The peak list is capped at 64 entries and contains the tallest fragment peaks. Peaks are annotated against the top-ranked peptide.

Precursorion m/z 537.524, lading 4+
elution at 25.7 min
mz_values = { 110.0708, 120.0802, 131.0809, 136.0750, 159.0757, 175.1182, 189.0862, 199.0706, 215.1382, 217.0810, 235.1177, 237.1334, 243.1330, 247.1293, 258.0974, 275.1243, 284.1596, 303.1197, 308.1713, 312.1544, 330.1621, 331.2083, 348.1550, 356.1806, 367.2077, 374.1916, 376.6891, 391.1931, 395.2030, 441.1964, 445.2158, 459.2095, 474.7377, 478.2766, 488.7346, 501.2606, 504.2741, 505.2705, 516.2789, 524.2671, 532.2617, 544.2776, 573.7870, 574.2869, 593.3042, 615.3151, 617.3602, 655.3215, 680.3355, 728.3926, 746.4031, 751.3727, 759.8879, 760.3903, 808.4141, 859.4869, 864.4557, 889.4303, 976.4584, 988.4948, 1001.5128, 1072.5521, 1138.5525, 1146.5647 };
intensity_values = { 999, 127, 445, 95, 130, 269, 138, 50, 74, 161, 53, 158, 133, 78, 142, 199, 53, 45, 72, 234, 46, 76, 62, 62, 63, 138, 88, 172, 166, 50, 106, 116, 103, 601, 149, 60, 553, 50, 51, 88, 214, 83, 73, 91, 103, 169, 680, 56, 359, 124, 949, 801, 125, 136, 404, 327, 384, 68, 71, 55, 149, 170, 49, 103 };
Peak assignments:
y1+: 175.1182
y3+: 331.2083
y4+: 478.2766
y5+: 593.3042
y6+: 680.3355
y7+: 751.3727
y8+: 864.4557
y9+: 1001.5128
y9++: 501.2606
y10+: 1072.5521
y14++: 759.8879
y15++: 808.4141
b2+: 159.0757
b4+: 395.2030
b5+: 532.2617
b9+: 976.4584
b9++: 488.7346
b11+: 1146.5647
b11++: 573.7870
a2+: 131.0809
a4+: 367.2077
internal HP: 235.1177
internal VH: 237.1334
internal HH-CO: 247.1293
internal HH: 275.1243
internal AVH: 308.1713
internal PSY: 348.1550
internal VHH: 374.1916
internal PPSYV: 544.2776
internal PPSYVA: 615.3151
internal PSYVAH: 655.3215
imm. H: 110.0708
imm. F: 120.0802
imm. Y: 136.0750
b11++ iso1: 574.2869
y14++ iso1: 760.3903
Rank 1: SAVHHPPSYVAHLASDFGVR
P(correct): 0.99
Alternative assignments: none in contention
Modifications: none
Cleavages seen: 14 of 19
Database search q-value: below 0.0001
Protein match: Plasminogen activator inhibitor 1 (SERPINE1, P05121)
Residues whose order the peaks leave open: S1-A2, V3-H4, P7-Y9, G18-V19

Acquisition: This sample is of Homo sapiens origin. The sample: material: conditioned medium; strain: follower subpopulation. Proteins were cut into peptides with trypsin. Setup: Thermo Orbitrap Fusion Lumos Tribrid, HCD.